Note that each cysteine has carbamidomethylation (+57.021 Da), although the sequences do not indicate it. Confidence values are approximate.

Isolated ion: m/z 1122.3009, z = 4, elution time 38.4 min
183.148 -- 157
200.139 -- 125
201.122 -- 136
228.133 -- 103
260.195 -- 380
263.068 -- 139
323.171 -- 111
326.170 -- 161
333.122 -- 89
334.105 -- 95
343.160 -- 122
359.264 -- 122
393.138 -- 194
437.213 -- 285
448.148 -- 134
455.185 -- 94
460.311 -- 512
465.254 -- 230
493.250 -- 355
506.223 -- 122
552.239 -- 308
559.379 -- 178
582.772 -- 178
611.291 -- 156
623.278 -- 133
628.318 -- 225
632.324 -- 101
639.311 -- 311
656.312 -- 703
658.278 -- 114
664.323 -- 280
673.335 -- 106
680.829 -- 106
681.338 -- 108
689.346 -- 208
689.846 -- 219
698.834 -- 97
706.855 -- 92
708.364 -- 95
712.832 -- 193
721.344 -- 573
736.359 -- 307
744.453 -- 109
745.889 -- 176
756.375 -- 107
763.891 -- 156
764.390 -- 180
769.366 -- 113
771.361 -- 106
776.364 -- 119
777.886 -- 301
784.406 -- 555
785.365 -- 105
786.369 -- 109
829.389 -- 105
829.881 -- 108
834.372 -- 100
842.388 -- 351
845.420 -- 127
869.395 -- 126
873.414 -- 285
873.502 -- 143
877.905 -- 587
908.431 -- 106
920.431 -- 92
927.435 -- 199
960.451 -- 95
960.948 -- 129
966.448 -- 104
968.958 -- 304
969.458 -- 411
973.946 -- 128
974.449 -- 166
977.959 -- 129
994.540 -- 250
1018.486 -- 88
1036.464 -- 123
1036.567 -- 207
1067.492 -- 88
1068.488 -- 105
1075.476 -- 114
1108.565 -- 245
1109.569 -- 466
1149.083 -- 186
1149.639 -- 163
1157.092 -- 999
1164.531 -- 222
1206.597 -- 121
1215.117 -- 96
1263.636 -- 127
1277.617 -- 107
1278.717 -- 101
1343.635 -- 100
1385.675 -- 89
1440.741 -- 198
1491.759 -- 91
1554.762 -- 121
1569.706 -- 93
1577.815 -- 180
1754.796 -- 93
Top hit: AGLNHYKPIDM[Oxidation]ANIYNDLNPPQNDALHYQLYENAVTVLK 99%
Formula: C201H305N53O62S
Precursor error: -7.1 ppm
Cleavages seen: 21 of 38
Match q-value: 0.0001
Source protein: beta-N-acetylhexosaminidase (Fjoh_4819, A5FAE4)
Taxon: Flavobacterium johnsoniae
Neutral mass: 4485.174 Da
Labelled peaks: 260.195 (y2); 359.264 (y3); 460.311 (y4); 559.379 (y5); 744.453 (y7); 873.502 (y8); 1036.567 (y9); 1149.639 (y10); 1577.815 (y13); 1108.565 (y19++); 1157.092 (y20++); 493.250 (b5); 656.312 (b6); 784.406 (b7); 994.540 (b9); 1109.569 (b10); 664.323 (b12++); 721.344 (b13++); 1554.762 (b14); 777.886 (b14++); 611.291 (b16+++); 973.946 (b17++); 1263.636 (b12-CH4SO); 712.832 (b13-NH3++); 769.366 (b14-NH3++); 465.254 (a5); 628.318 (a6); 323.171 (int(PPQ)); 326.170 (int(PID)); 333.122 (int(M[Oxidation]AN)); 334.105 (int(DM[Oxidation]A)); 343.160 (int(NDL)); 393.138 (int(YND)); 437.213 (int(NPPQ)); 448.148 (int(DM[Oxidation]AN)); 455.185 (int(PQND)); 506.223 (int(IYND)); 552.239 (int(PPQND)); 623.278 (int(PPQNDA)); 639.311 (int(PQNDAL)); 658.278 (int(PIDM[Oxidation]AN)); 974.449 (b17++ iso1)

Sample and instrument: Sample species: Flavobacterium johnsoniae UW101. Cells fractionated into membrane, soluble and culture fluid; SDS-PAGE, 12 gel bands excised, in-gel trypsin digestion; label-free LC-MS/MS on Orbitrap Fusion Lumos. Digestion protease: trypsin. Which instrument? Orbitrap Fusion Lumos.